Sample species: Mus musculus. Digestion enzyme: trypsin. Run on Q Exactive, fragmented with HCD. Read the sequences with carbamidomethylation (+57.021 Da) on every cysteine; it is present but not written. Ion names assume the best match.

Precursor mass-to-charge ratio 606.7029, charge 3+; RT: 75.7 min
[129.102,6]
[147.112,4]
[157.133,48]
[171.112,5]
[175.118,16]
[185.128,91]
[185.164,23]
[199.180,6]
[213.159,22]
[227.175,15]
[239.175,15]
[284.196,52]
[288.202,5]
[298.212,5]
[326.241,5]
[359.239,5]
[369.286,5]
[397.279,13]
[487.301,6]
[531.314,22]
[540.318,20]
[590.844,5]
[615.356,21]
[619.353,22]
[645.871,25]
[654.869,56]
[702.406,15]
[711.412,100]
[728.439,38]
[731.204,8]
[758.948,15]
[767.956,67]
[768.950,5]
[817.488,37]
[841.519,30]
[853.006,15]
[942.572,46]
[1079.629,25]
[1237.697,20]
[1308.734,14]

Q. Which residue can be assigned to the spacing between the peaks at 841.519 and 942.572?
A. Difference 101.053, in line with threonine (T) (residue mass 101.048).

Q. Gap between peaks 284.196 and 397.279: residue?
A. Measured gap 113.083 versus residue mass 113.084: a match to leucine or isoleucine (L/I).

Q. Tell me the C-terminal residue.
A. R = arginine.

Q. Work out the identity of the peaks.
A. 175.118 -> y1 +R; 288.202 -> y2 +L; 359.239 -> y3 +A; 487.301 -> y4 +Q; 615.356 -> y5 +Q; 728.439 -> y6 +L; 841.519 -> y7 +L; 942.572 -> y8 +T; 1079.629 -> y9 +H; 540.318 -> y9(2+); 590.844 -> y10(2+) +T; 1237.697 -> y11 +G; 619.353 -> y11(2+); 1308.734 -> y12 +A; 654.869 -> y12(2+); 711.412 -> y13(2+) +L; 767.956 -> y14(2+) +L; 817.488 -> y15(2+) +V; 853.006 -> y16(2+) +A; 185.128 -> b2 +LA; 284.196 -> b3 +V; 397.279 -> b4 +L; 531.314 -> y9-H2O(2+); 645.871 -> y12-H2O(2+); 702.406 -> y13-H2O(2+); 758.948 -> y14-H2O(2+); 157.133 -> a2; 369.286 -> a4; 171.112 -> int(AV); 185.164 -> int(VL-CO); 199.180 -> int(LL-CO); 213.159 -> int(VL); 227.175 -> int(LL); 298.212 -> int(LLA); 326.241 -> int(VLL)

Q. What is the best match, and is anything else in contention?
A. {"LAVLLAGTHTLLQQALR": 0.99}

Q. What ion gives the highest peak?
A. That peak, m/z 711.412, is y13(2+): the last 13 residues (LAGTHTLLQQALR), charge 2+.

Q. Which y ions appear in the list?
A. y1, y2, y3, y4, y5, y6, y7, y8, y9, y10, y11, y12, y13, y14, y15 and y16.